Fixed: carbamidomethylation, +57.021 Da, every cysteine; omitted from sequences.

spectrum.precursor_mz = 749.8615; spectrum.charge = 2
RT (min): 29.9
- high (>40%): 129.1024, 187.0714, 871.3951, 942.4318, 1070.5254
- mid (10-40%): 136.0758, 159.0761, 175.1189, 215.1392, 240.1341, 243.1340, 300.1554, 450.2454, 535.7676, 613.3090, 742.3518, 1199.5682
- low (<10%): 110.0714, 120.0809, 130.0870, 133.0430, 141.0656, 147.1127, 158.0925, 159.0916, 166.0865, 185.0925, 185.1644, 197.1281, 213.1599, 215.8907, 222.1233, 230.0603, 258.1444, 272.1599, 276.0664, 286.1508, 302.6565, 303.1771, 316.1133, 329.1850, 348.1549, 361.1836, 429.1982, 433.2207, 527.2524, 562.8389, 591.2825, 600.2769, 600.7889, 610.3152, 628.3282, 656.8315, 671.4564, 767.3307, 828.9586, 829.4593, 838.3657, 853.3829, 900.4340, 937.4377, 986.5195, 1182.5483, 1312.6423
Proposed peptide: GELEKAEEYFQR (99%)
Modifications: none
Theoretical neutral mass: 1497.7100 Da
Bonds covered: 10 of 11
Source protein: Mitochondrial import receptor subunit tom70 (EmuJ_001104500, A0A068YET1)
Organism: Echinococcus multilocularis
Observed mass: 1497.708 Da
Ions assigned: Imm-F 120.08, Imm-Y 136.08, y1-NH3 158.09, a2 159.08, y1 175.12, b2 187.07, int(EL-CO) 215.14, int(EK-H2O) 240.13, int(EL) 243.13, int(EK) 258.14, a3 272.16, y2-NH3 286.15, b3 300.16, y2 303.18, b4 429.20, y3-NH3 433.22, y3 450.25, y8-NH3++ 527.25, y8++ 535.77, y9-H2O++ 591.28, b6-H2O 610.32, y4 613.31, b6 628.33, y10++ 656.83, y5 742.35, y6-H2O 853.38, y6 871.40, y7 942.43, y8 1070.53, y9-NH3 1182.55, y9 1199.57, y10 1312.64

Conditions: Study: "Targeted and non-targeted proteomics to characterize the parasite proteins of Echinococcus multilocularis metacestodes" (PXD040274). Taxon: Echinococcus multilocularis. Conditions of this sample: material: metacestode vesicle tissue; method: nanoLC C18, Q Exactive, data-dependent label-free. Digestion enzyme: trypsin. The fragmentation method was HCD.